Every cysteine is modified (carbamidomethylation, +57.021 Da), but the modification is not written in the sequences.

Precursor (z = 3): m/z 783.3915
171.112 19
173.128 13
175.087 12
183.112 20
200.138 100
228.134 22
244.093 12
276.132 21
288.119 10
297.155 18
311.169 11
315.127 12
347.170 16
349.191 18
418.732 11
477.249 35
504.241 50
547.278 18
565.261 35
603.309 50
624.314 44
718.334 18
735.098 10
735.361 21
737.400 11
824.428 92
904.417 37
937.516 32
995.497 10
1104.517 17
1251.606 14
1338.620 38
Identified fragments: y3 +AMK (349.191), y4 +Q (477.249), y5 +F (624.314), y6 +L (737.400), y7 +S (824.428), y8 +I (937.516), b2 +AV (171.112), b7 (735.361), b9 +PY (995.497), b4-H2O (311.169), b6-NH3 (603.309), b7-NH3 (718.334), internal FQ (276.132), internal TGE (288.119), internal GEQ (315.127), internal FQA (347.170)
Leading candidate: AVTGYKDPYTGEQISLFQAMK selected as M+1
ID confidence: fairly confident
Chemical formula: C106H163N25O33S

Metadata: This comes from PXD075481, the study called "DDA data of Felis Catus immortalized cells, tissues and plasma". Sampled organism(s): Felis catus. Conditions of this sample: material: brain tissue; health: healthy. The enzyme used for digestion was trypsin. These are HCD spectra acquired on Q Exactive HF.